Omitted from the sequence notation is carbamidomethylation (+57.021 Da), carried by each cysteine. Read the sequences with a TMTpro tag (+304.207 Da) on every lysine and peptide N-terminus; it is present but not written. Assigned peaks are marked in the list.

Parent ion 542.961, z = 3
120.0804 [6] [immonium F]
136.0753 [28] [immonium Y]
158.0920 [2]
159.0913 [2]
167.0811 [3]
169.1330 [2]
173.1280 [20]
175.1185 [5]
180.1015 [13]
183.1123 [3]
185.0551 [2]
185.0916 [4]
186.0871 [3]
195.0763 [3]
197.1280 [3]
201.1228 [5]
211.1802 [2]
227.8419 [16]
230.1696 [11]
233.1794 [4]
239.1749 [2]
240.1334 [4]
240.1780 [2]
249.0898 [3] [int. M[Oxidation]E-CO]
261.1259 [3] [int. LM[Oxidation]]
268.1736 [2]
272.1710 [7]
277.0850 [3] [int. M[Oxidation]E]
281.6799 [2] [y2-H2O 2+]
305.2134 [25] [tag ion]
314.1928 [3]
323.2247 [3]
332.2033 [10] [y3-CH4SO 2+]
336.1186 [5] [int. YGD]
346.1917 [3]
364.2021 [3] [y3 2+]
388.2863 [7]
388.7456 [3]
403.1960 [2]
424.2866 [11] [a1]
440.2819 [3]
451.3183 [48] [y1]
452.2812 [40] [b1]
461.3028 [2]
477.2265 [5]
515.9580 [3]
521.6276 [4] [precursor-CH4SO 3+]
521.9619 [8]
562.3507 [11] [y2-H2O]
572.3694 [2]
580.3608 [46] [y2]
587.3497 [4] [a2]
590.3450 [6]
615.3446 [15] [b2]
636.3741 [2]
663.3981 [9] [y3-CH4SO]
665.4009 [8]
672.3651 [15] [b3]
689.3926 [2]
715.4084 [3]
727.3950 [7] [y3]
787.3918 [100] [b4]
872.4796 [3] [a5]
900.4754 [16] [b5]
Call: FYGDLM[Oxidation]EK
Posterior probability: 99%
Modified residues: oxidation on M6
Elemental formula: C62[13C]14H117N11[15N]4O21S
Calculated monoisotopic mass: 1625.8620 Da
Matched intensity: 69%
Taxon: Homo sapiens
Observed mass: 1625.861 Da

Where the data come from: Source organism: Homo sapiens. The sample: method: TMTpro 18-plex, Orbitrap HCD MS2. Peptides were generated by digestion with trypsin. Fragmentation used: HCD.